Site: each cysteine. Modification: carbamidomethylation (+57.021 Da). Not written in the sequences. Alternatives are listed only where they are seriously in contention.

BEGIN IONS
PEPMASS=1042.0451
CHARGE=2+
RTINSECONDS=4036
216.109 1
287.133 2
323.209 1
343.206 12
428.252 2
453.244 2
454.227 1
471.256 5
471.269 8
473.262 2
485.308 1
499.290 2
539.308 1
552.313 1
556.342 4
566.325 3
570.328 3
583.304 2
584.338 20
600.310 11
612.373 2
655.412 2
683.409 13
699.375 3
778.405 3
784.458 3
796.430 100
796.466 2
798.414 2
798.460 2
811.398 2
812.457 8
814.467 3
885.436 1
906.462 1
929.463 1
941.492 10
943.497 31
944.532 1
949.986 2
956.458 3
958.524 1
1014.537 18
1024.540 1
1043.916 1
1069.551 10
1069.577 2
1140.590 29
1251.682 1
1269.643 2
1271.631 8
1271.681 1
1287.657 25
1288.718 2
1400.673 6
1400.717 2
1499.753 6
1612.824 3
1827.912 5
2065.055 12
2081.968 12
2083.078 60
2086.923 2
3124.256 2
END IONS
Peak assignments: y_3 +PAR = 343.21 | y_4 +Q = 471.27 | y_5 +E = 600.31 | y_6 +V = 699.38 | y_7 +P = 796.43 | y_8 +F = 943.50 | y_9 +A = 1014.54 | y_11 +EQ = 1271.63 | y_12 +E = 1400.67 | y_13 +V = 1499.75 | y_16 +SQI = 1827.91 | y_17(2+) +A = 949.99 | b_5 = 471.26 | b_6 +I = 584.34 | b_7 +V = 683.41 | b_8 +E = 812.46 | b_9 +E = 941.49 | b_10 +Q = 1069.55 | b_11 +A = 1140.59 | b_12 +F = 1287.66 | b_15 +PVE = 1612.82 | y_14-NH3(2+) = 798.41 | b_5-H2O = 453.24 | b_5-NH3 = 454.23 | b_6-H2O = 566.33 | b_12-H2O = 1269.64 | a_6 = 556.34 | a_7 = 655.41 | a_8 = 784.46 | parent = 2083.08 | int(ASQ) = 287.13 | int(SQIV) = 428.25
Sequence: AIASQIVEEQAFPVEQPAR [secure]
Formula: C92H147N25O30
Calculated mass: 2082.0746 Da
Precursor mass error: +0.5 ppm
Matched intensity: 84%
Backbone bonds with an ion: 14 of 18
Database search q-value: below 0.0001
Precursor neutral mass: 2082.076 Da

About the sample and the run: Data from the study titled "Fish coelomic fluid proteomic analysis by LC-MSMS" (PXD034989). Cleaved with trypsin. Note that the instrument was timsTOF Pro.